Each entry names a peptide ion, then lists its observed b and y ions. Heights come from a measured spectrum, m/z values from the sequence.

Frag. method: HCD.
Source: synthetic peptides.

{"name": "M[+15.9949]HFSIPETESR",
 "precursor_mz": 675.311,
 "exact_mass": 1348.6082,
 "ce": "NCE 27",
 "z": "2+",
 "mz_values": [175.119,262.151,285.102,391.194,432.170,492.241,519.202,601.794,621.284,632.286,718.337,831.421,918.453,1065.521,1088.472,1202.580],
 "intensity_values": [2,11,53,1,35,7,12,14,4,18,100,14,53,62,2,3],
 "assignment": ["y1","y2","b2","y3","b3","y4","b4","y10^2+","y5","b5","y6","y7","y8","y9","b9","y10"]}

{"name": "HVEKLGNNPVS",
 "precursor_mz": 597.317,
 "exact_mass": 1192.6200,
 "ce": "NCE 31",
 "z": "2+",
 "mz_values": [106.050,205.118,237.135,302.171,366.177,389.714,416.214,446.735,479.254,494.272,495.262,544.796,587.278,607.356,664.378,700.362,778.421,828.457,892.464,957.500,1056.568],
 "intensity_values": [3,2,74,63,9,10,12,21,2,8,100,94,2,9,4,5,13,6,46,43,20],
 "assignment": ["y1","y2","b2","y3","b3","b7^2+","y4","b8^2+","y9^2+","b4","b9^2+","b10^2+","y6","b5","b6","y7","b7","y8","b8","y9","y10"]}

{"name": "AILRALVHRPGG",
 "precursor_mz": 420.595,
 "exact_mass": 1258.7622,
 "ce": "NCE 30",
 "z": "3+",
 "mz_values": [185.128,227.660,230.114,262.140,263.179,311.675,386.215,454.314,481.786,515.835,523.274,525.351,538.328,594.870,622.342,638.435,735.426,737.503,806.463],
 "intensity_values": [5,1,8,20,2,4,11,4,5,3,38,8,100,26,9,16,1,6,2],
 "assignment": ["b2","b4^2+","y3","y5^2+","b5^2+","y6^2+","y4","b4","y9^2+","b9^2+","y5","b5","y10^2+","y11^2+","y6","b6","y7","b7","y8"]}

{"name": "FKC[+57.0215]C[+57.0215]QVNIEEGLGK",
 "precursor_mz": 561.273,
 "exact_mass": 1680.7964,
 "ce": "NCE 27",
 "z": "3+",
 "mz_values": [147.113,204.134,276.171,298.620,317.218,362.649,373.208,374.240,412.183,430.230,436.201,469.205,479.764,503.282,525.747,590.268,596.232,623.808,632.325,703.824,724.291,745.409,767.871,823.359,859.452,937.402,958.520,1050.486],
 "intensity_values": [4,23,13,1,5,22,10,24,18,4,5,25,3,44,11,2,4,1,100,6,27,54,9,15,77,16,8,2],
 "assignment": ["y1","y2","b2","b4^2+","y3","b5^2+","y7^2+","y4","b6^2+","y8^2+","b3","b7^2+","y9^2+","y5","b8^2+","b9^2+","b4","y11^2+","y6","y12^2+","b5","y7","y13^2+","b6","y8","b7","y9","b8"]}

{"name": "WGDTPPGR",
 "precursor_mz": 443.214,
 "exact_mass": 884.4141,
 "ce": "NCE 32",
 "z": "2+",
 "mz_values": [175.119,213.627,232.140,244.108,329.193,359.135,426.246,460.183,527.294,642.321,699.342],
 "intensity_values": [25,10,4,7,24,6,100,2,69,22,60],
 "assignment": ["y1","y4^2+","y2","b2","y3","b3","y4","b4","y5","y6","y7"]}